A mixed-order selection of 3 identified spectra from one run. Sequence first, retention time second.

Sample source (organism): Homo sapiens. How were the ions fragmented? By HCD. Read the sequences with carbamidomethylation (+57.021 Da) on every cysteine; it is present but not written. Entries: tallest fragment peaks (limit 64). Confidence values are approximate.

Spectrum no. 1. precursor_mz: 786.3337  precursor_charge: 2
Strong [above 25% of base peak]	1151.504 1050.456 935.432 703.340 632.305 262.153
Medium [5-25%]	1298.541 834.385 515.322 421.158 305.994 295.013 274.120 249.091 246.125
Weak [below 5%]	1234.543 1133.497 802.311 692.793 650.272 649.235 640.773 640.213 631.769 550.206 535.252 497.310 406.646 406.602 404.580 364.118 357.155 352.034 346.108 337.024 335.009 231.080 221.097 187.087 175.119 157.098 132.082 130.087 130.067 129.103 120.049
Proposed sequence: SWM[Oxidation]TDTMAPSADSR
Assignment confidence: secure, 99%
Annotation: y1 175.119, internal-M[Oxidation]T-CO 221.097, internal-M[Oxidation]T-H2O 231.080, a2 246.125, internal-M[Oxidation]T 249.091, y2 262.153, b2 274.120, internal-M[Oxidation]TD-H2O 346.108, b3-CH4SO 357.155, internal-M[Oxidation]TD 364.118, b3 421.158, y5 535.252, y6 632.305, y12-H2O²⁺ 640.773, y7 703.340, y8 834.385, y9 935.432, y10 1050.456, y11-H2O 1133.497, y11 1151.504, y12-CH4SO 1234.543, y12 1298.541
Recorded at 38.1 min

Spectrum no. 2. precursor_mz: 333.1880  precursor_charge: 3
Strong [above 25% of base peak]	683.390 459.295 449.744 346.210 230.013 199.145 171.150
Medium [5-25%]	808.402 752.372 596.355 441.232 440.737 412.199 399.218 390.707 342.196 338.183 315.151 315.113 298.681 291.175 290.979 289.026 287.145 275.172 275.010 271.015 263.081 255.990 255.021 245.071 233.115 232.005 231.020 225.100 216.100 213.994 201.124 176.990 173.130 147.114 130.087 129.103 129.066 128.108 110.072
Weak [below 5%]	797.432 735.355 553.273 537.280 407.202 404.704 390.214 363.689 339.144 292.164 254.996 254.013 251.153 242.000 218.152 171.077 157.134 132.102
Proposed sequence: VTNSHLAGAK
Assignment confidence: secure, 99%
Annotation: immonium H 110.072, y1-H2O 129.103, y1-NH3 130.087, y1 147.114, a2 173.130, b2 201.124, y2 218.152, y3 275.172, y6²⁺ 298.681, internal-SHL 338.183, internal-NSH 339.144, y7²⁺ 342.196, y4 346.210, y8-H2O²⁺ 390.214, b8²⁺ 390.707, y8²⁺ 399.218, y9-H2O²⁺ 440.737, y9-NH3²⁺ 441.232, y9²⁺ 449.744, y5 459.295, y6 596.355, y7 683.390, y8 797.432
Recorded at 23.7 min

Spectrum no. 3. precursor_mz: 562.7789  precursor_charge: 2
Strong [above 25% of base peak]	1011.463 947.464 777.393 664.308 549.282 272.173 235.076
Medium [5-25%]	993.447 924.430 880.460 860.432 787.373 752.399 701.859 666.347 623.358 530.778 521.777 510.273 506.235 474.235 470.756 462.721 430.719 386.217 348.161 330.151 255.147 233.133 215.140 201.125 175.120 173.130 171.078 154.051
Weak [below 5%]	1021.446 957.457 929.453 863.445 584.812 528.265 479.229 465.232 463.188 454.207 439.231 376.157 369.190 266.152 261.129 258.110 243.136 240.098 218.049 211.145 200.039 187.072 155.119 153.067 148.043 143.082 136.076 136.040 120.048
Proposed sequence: ISM[Oxidation]LDYNPR
Assignment confidence: secure, 99%
Annotation: immonium Y 136.076, a2 173.130, y1 175.120, b2 201.125, internal-M[Oxidation]L-CO 233.133, internal-SM[Oxidation] 235.076, y2-NH3 255.147, internal-M[Oxidation]L 261.129, y2 272.173, b3-H2O 330.151, b3 348.161, y3-NH3 369.190, internal-M[Oxidation]LD 376.157, y3 386.217, y7-CH4SO²⁺ 430.719, y7-NH3²⁺ 454.207, y7²⁺ 462.721, internal-SM[Oxidation]LD 463.188, y8-CH4SO²⁺ 474.235, y8²⁺ 506.235, precursor-CH4SO²⁺ 530.778, y4 549.282, y5 664.308, y6 777.393, y7-CH4SO 860.432, y7 924.430, y8-CH4SO 947.464, y8-H2O 993.447, y8 1011.463
Recorded at 35.3 min